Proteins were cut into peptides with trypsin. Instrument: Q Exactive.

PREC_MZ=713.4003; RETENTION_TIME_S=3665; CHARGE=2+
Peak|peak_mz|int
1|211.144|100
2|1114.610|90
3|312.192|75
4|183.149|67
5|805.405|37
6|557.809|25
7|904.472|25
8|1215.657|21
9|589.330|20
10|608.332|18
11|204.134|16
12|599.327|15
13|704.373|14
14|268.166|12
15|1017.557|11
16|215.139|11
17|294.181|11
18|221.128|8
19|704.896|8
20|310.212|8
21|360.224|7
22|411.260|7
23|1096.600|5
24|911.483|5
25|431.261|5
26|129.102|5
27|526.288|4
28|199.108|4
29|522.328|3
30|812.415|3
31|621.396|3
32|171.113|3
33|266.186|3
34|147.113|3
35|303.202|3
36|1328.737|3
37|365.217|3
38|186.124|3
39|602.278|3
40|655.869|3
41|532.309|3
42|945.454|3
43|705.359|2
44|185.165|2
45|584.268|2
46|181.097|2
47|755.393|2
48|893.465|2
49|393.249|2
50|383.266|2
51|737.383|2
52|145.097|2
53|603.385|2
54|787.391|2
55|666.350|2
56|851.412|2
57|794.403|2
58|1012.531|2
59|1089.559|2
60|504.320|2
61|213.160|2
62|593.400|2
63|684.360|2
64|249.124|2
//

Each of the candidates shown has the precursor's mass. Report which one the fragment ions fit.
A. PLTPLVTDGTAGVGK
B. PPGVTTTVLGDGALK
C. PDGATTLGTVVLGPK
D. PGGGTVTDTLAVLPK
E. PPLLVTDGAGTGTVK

The answer is PLTPLVTDGTAGVGK, option A.

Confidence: firm, 99%
Annotation: y1-H2O at 129.10, y1 at 147.11, int. TP-CO at 171.11, int. TP-H2O at 181.10, a2 at 183.15, int. LV-CO at 185.17, y2-H2O at 186.12, int. TP at 199.11, y2 at 204.13, b2 at 211.14, int. LV at 213.16, int. LT at 215.14, b3-H2O at 294.18, y3 at 303.20, int. PLV at 310.21, b3 at 312.19, y4 at 360.22, int. TPLV at 411.26, y5 at 431.26, b5-H2O at 504.32, b5 at 522.33, int. PLVTD at 526.29, y6 at 532.31, y12++ at 557.81, y7 at 589.33, a6 at 593.40, y13-H2O++ at 599.33, b6-H2O at 603.39, y13++ at 608.33, b6 at 621.40, y14-H2O++ at 655.87, y9-H2O at 787.39, y9 at 805.41, y10 at 904.47, y11 at 1017.56, y12-H2O at 1096.60, y12 at 1114.61, y13 at 1215.66, y14 at 1328.74